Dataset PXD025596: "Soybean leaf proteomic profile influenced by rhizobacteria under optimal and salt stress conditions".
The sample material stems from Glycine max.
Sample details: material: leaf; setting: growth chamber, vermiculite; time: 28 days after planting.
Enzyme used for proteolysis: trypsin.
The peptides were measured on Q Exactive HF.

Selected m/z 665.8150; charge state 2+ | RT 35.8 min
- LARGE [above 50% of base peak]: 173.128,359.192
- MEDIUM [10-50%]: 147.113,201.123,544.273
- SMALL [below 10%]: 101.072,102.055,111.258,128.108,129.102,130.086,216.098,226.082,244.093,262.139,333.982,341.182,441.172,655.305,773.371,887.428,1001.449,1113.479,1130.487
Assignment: SLENNTQGQPDK
Posterior probability: 99%
Other possibilities: none found
Modified residues: none | Chemical formula: C53H87N17O23 | Monoisotopic mass: 1329.6161 Da | Error: -0.5 ppm | Neutral mass: 1329.615 Da | Order taken from the database: S1-L2, T6-Q7, G8-Q9
Interpreted peaks:
- 147.113: y1
- 262.139: y2
- 359.192: y3
- 544.273: y5
- 773.371: y7
- 887.428: y8
- 1001.449: y9
- 1130.487: y10
- 201.123: b2
- 129.102: y1-H2O
- 130.086: y1-NH3
- 341.182: y3-H2O
- 655.305: y6-NH3
- 1113.479: y10-NH3
- 173.128: a2
- 216.098: NT internal
- 226.082: EN-H2O internal
- 244.093: EN internal
- 101.072: imm Q
- 102.055: imm E